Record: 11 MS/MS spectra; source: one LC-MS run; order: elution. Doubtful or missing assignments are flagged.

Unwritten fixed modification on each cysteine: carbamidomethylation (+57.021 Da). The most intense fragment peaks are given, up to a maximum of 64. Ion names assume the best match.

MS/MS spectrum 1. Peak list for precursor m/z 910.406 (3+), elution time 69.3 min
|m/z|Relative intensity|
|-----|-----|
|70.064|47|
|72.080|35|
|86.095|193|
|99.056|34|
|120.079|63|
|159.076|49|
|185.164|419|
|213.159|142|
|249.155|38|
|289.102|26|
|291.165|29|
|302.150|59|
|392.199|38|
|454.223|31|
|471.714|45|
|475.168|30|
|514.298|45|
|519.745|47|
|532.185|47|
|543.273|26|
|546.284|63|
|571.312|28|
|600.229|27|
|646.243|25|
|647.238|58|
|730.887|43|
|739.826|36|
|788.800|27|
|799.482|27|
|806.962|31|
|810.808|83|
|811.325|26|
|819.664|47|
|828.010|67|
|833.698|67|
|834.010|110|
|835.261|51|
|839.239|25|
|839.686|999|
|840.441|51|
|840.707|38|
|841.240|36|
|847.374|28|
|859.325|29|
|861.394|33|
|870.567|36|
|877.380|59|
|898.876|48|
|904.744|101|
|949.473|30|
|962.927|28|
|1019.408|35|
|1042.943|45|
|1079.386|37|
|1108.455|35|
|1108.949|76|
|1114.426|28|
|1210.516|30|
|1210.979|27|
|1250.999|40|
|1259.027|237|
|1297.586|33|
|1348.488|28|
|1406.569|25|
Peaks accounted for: [(291.165, "y3"), (454.223, "y4"), (392.199, "y7++"), (1297.586, "y14"), (898.876, "y19++"), (962.927, "y20++"), (1042.943, "y21++"), (1108.455, "y22++"), (1210.516, "y24++"), (1259.027, "y25++"), (839.686, "y25+++"), (877.380, "y26+++"), (213.159, "b2"), (514.298, "b5"), (519.745, "y11-NH3++"), (185.164, "a2"), (904.744, "prec-NH3+++"), (302.150, "int(PGF)"), (70.064, "imm P"), (72.080, "imm V"), (86.095, "imm L/I"), (120.079, "imm F"), (1108.949, "y22++ isotope")]
Top hit: VIPGFMCQGGDFTAGNGTGGESIYGSK with a sodium ion in place of a proton (+21.982 Da); the site is not settled
How sure: 0.40
Other possibilities: none in contention

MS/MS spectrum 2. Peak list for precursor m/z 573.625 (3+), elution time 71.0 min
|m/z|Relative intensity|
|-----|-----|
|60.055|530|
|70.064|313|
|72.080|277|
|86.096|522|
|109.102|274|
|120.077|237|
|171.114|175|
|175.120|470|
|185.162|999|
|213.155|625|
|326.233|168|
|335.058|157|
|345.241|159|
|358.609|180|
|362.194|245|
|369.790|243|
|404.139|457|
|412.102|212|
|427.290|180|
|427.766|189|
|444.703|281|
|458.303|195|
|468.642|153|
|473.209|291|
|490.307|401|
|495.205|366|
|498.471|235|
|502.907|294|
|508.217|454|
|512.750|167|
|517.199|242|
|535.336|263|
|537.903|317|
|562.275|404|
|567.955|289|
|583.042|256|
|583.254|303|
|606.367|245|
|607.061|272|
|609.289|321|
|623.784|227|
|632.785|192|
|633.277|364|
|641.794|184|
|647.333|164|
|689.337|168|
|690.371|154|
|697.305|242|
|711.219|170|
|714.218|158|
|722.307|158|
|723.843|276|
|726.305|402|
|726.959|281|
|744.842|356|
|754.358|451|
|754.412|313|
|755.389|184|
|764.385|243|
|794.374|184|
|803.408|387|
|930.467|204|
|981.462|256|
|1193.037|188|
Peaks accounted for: [(175.120, "y1"), (583.254, "y10++"), (632.785, "y11++"), (697.305, "y12++"), (502.907, "y13+++"), (623.784, "y11-H2O++"), (744.842, "y13-H2O++"), (794.374, "y14-H2O++"), (185.162, "a2"), (567.955, "prec-NH3+++"), (72.080, "imm V"), (86.096, "imm L/I")]
Top hit: LVLEVAQHLGESMVR and a calcium ion in place of two protons (+37.947 Da), position not fixed by the fragments
How sure: 0.40
Other possibilities: none in contention

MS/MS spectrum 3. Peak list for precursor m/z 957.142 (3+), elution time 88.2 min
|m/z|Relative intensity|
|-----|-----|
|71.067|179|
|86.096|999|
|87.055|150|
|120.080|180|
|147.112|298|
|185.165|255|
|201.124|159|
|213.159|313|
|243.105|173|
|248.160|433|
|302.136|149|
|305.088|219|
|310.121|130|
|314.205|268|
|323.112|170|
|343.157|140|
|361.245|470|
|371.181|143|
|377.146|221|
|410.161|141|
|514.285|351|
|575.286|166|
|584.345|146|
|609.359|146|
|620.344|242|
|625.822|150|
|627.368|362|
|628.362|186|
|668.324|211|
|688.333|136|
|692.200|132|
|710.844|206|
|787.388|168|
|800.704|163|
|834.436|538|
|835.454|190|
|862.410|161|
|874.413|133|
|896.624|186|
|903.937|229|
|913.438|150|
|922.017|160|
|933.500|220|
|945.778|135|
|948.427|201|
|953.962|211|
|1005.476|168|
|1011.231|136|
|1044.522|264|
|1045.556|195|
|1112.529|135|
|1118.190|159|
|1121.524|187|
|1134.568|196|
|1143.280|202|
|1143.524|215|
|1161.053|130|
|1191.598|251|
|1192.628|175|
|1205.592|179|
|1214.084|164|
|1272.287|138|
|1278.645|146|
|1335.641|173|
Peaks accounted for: [(147.112, "y1"), (248.160, "y2"), (361.245, "y3"), (620.344, "y5"), (834.436, "y7"), (933.500, "y8"), (1134.568, "y10"), (1278.645, "y12"), (1335.641, "y13"), (668.324, "y13++"), (1121.524, "y21++"), (213.159, "b2"), (314.205, "b3"), (514.285, "b5"), (627.368, "b6"), (787.388, "b7"), (874.413, "b8"), (1044.522, "b10"), (1191.598, "b11"), (903.937, "y17-H2O++"), (1112.529, "y21-H2O++"), (609.359, "b6-H2O"), (913.438, "b9-H2O"), (185.165, "a2"), (201.124, "int(VT)"), (305.088, "int(CSG)"), (343.157, "int(NDL)"), (86.096, "imm L/I"), (87.055, "imm N"), (120.080, "imm F")]
Top hit: LVTEAICSGIFNDLGSGSNVDVCVITK at M+1
How sure: 0.90
Other possibilities: none in contention

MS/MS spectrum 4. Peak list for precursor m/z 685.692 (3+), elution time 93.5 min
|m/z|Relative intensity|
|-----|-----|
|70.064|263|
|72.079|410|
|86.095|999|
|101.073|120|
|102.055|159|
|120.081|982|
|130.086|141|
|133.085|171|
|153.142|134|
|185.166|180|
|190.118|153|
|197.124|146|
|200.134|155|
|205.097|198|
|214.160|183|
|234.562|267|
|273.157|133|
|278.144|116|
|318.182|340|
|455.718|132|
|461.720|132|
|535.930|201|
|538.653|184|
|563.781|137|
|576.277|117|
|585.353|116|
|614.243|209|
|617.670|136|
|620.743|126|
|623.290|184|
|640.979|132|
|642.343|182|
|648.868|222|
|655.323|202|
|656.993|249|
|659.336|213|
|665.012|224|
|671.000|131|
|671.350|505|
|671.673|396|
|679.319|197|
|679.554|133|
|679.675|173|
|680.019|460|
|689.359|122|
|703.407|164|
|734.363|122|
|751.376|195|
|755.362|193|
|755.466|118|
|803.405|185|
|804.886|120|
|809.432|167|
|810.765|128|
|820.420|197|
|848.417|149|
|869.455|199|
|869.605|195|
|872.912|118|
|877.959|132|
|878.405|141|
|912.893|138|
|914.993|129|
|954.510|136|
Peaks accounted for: none
Top hit: none found

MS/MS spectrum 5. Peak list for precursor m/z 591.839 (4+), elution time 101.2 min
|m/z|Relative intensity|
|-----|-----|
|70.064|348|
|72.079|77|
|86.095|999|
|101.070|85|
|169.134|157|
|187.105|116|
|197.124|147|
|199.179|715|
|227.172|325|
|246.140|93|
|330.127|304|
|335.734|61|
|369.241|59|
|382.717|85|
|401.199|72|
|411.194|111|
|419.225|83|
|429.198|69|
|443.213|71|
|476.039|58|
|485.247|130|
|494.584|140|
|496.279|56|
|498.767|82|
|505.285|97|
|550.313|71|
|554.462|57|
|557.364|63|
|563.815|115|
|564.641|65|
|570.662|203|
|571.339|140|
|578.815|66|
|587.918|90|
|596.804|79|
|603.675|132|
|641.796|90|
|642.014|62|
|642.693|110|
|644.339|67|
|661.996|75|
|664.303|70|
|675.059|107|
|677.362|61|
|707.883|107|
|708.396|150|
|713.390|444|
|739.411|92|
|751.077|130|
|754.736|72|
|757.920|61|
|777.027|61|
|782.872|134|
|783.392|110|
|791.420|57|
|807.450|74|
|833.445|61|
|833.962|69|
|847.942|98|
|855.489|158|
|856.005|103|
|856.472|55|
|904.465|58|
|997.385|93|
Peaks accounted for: none
Top hit: unknown

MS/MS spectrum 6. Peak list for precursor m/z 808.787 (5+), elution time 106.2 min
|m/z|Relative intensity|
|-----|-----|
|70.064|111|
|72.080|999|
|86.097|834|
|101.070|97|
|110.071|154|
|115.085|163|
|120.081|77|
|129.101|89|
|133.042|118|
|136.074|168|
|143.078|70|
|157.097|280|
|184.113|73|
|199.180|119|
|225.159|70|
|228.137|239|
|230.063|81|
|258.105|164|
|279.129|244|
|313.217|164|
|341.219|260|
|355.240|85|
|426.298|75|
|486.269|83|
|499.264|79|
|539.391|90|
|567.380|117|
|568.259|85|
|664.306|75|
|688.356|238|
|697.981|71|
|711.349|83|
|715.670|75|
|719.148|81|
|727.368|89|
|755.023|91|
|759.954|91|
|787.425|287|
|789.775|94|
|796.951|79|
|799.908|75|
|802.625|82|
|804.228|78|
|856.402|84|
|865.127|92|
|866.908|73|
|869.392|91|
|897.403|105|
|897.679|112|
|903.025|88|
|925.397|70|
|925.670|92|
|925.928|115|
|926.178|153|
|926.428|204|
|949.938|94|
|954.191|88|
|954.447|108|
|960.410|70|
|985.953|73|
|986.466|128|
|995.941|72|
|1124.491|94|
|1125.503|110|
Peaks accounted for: [(486.269, "y4"), (688.356, "y6"), (787.425, "y7"), (856.402, "y14++"), (960.410, "y16++"), (995.941, "y17++"), (664.306, "y17+++"), (1124.491, "y19++"), (157.097, "b2"), (228.137, "b3"), (341.219, "b4"), (567.380, "b6"), (499.264, "y9-H2O++"), (129.101, "a2"), (539.391, "a6"), (70.064, "imm P"), (72.080, "imm V"), (86.097, "imm L/I"), (101.070, "imm Q"), (110.071, "imm H"), (120.081, "imm F"), (133.042, "imm C(cam)"), (136.074, "imm Y")]
Top hit: VGALLLCDMAHISGLVAAQEAADPFEYCDIVTTTTHK + a sodium ion in place of a proton (+21.982 Da) (site open)
How sure: 0.40
Other possibilities: none in contention

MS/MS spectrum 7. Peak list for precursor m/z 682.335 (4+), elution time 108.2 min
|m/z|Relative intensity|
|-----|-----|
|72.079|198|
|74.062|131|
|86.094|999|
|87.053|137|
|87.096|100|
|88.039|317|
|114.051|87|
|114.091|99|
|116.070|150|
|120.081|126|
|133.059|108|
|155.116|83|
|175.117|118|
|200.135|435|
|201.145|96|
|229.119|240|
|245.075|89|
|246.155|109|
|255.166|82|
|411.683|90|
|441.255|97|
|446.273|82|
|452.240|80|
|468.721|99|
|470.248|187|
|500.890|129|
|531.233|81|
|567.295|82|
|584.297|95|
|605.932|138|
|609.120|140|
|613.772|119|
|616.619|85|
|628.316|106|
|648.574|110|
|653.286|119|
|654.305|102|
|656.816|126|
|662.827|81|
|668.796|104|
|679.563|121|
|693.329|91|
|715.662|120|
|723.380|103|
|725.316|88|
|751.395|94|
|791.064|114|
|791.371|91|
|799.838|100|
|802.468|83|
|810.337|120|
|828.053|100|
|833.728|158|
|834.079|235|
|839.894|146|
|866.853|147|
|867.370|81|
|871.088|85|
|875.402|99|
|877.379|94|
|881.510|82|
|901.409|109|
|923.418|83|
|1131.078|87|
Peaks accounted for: [(175.117, "y1"), (246.155, "y2"), (446.273, "y4"), (802.468, "y7"), (567.295, "y10++"), (923.418, "y16++"), (791.064, "y21+++"), (833.728, "y22+++"), (584.297, "b5"), (881.510, "b8"), (751.395, "b7-NH3"), (200.135, "a2"), (72.079, "imm V"), (86.094, "imm L/I"), (88.039, "imm D"), (87.096, "imm L/I isotope")]
Top hit: NLQDIIAILGM[+15.9949]DELSEDDKLTVAR + a calcium ion in place of two protons (+37.947 Da) (site open)
How sure: 0.40
Other possibilities: none in contention

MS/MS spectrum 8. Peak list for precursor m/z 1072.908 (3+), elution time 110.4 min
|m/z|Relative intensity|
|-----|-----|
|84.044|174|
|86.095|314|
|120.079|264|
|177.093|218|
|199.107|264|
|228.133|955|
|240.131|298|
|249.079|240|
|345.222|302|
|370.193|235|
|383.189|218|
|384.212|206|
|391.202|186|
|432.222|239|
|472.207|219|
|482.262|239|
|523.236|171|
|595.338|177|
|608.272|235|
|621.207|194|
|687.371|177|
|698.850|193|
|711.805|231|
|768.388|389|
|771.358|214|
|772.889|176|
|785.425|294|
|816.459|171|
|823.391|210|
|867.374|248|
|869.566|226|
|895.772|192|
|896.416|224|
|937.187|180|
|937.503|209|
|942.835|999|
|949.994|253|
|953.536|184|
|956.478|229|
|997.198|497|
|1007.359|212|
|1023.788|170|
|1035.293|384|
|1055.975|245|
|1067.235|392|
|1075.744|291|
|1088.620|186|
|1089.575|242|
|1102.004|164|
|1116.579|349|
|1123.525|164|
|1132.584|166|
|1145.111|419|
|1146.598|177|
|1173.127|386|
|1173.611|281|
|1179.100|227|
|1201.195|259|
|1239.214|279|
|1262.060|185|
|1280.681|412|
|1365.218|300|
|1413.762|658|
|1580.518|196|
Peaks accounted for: none
Top hit: unassigned

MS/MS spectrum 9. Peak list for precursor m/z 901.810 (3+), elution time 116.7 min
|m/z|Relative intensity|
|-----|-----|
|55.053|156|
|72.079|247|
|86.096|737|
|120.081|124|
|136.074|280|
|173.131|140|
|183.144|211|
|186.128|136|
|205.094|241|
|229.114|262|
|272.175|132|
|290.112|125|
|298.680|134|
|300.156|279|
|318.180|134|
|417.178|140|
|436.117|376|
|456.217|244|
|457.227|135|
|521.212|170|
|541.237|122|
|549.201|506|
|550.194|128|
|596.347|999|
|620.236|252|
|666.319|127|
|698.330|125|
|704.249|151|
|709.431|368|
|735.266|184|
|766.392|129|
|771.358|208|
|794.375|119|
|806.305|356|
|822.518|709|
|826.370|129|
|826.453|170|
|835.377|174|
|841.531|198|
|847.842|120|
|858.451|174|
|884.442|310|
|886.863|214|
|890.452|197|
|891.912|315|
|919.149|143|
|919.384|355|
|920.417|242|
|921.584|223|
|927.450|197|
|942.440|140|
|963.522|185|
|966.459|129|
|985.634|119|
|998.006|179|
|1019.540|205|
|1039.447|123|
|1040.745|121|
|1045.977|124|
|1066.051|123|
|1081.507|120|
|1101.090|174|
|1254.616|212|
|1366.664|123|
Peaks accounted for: [(272.175, "y2"), (596.347, "y6"), (298.680, "y6++"), (709.431, "y7"), (822.518, "y8"), (921.584, "y9"), (1101.090, "y21++"), (205.094, "b2"), (318.180, "b3"), (966.459, "b9"), (1081.507, "b10"), (1366.664, "b13"), (300.156, "int(DAL)"), (417.178, "int(GMDL)"), (72.079, "imm V"), (86.096, "imm L/I"), (120.081, "imm F")]
Top hit: GFLGQAQLEDALTGMDLVIIPAGVPR with a sodium ion in place of a proton (+21.982 Da) (unlocalised)
How sure: 0.40
Other possibilities: none in contention

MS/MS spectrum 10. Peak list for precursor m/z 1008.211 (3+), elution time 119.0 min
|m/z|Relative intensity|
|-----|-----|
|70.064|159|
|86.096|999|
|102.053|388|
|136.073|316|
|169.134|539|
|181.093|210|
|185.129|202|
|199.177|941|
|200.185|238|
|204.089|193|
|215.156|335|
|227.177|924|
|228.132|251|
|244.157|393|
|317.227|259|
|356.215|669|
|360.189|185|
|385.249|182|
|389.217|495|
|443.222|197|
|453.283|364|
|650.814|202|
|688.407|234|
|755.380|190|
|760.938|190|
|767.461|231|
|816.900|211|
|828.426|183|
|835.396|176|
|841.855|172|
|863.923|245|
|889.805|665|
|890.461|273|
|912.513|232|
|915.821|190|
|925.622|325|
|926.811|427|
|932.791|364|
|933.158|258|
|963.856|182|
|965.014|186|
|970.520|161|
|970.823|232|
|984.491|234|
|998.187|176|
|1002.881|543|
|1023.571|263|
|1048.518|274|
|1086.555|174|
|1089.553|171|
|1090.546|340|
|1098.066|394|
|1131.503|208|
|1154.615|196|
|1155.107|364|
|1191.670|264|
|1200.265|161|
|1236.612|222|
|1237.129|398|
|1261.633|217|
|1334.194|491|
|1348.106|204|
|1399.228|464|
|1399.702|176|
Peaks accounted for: [(389.217, "y3"), (688.407, "y6"), (1191.670, "y11"), (965.014, "y18++"), (1048.518, "y19++"), (1098.066, "y20++"), (1154.615, "y21++"), (1334.194, "y24++"), (889.805, "y24+++"), (227.177, "b2"), (356.215, "b3"), (1089.553, "y20-NH3++"), (199.177, "a2"), (70.064, "imm P"), (86.096, "imm L/I"), (136.073, "imm Y"), (1155.107, "y21++ isotope")]
Top hit: LLEPVYLVEIQAPEQALGGIYSVLNQK with a potassium ion in place of a proton (+37.956 Da) (unlocalised)
How sure: 0.30
Other possibilities: none in contention

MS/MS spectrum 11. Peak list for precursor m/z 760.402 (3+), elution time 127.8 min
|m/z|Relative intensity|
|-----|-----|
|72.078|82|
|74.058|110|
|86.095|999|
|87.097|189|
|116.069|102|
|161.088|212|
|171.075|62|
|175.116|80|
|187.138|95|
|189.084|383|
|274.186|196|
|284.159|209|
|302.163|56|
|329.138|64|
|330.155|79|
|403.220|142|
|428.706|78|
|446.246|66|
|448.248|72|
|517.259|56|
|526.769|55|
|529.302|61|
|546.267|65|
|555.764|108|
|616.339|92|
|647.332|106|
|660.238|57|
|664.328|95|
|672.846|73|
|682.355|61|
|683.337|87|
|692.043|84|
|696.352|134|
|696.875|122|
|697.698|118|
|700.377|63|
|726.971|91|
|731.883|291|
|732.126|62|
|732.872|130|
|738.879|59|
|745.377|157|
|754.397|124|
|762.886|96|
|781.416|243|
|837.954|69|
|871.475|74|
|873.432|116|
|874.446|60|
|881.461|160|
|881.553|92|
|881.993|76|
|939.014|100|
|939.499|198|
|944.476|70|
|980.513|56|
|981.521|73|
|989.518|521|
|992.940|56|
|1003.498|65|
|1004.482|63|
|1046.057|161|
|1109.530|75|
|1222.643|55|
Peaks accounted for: none
Top hit: no reliable match

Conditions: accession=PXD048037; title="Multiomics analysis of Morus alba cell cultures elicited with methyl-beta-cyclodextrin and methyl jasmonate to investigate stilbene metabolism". The sample material stems from Morus alba. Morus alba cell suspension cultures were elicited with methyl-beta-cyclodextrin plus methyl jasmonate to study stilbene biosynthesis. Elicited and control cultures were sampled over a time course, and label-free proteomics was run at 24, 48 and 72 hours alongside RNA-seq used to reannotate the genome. Sample conditions: material: suspension culture cells; extract: total protein, phenol extraction, tryptic digest; treatment: control (unelicited); time: 24 h. The enzyme used for digestion was trypsin. Fragmentation by CID; spectra measured on 6550 iFunnel Q-TOF LC/MS.